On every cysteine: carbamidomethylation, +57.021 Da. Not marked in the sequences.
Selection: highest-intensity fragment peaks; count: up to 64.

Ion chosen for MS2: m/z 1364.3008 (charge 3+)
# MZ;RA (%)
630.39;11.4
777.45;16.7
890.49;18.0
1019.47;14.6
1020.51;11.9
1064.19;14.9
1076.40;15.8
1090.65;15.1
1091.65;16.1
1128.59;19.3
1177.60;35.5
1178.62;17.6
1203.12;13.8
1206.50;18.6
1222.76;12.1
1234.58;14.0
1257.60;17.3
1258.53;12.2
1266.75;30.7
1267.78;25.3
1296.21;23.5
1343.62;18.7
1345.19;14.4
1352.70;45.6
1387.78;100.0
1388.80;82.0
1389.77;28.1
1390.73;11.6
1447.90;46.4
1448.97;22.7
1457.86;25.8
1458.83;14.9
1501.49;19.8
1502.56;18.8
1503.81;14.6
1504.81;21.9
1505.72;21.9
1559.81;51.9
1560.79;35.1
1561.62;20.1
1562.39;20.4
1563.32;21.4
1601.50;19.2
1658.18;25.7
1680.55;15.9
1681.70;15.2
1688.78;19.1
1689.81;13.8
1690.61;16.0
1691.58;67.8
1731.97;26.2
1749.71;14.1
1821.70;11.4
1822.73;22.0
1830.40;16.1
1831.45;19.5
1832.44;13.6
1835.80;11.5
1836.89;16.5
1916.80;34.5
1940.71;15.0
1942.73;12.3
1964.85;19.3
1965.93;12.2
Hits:
- IFGDYDGSLDDGSSHNPYWEFEGDPLSAEIFSIGILK | 0.99
Modified residues: none
Mass error: +0.2 ppm
Intensity explained: 61%
Protein match: VWA domain-containing protein (B2M23_09145, A0AAC9W357)
Protein positions: 226-262
Taxon: Eubacterium limosum
Stretches of unproven order: I1-D6, G7-D10, D11-N16, P17-Y18, G23-D24, P25-L26, S32-I35, L36-K37
Peak assignments: 630.39 is y6; 777.45 is y7; 890.49 is y8; 1019.47 is y9; 1020.51 is y9 iso1; 1064.19 is b19^2; 1076.40 is y19^2; 1090.65 is y10; 1128.59 is b20^2; 1177.60 is y11; 1178.62 is y11 iso1; 1206.50 is y21^2; 1257.60 is b22-H2O^2; 1266.75 is b22^2; 1343.62 is b24-H2O^2; 1352.70 is b24^2; 1387.78 is y13; 1388.80 is y13 iso1; 1457.86 is b26^2; 1501.49 is b27^2; 1504.81 is y27^2; 1559.81 is y15; 1560.79 is y15 iso1; 1601.50 is b29^2; 1658.18 is b30^2; 1680.55 is b16; 1681.70 is b16 iso1; 1688.78 is y16; 1689.81 is y16 iso1; 1690.61 is y31^2; 1749.71 is a17; 1835.80 is y17; 1916.80 is b35^2; 1940.71 is b18; 1964.85 is y18; 1965.93 is y18 iso1

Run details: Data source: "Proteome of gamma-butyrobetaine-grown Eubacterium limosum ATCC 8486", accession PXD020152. This one is from Eubacterium limosum. The sample: strain: ATCC 8486; genome: CP019962.1; material: cells; treatment: gamma-butyrobetaine as growth substrate; dose: 50 mM; medium: defined anaerobic low salt medium. Digest: trypsin. Note that the instrument was Orbitrap Fusion. Low-resolution MS/MS; allow 0.5 m/z on fragment masses.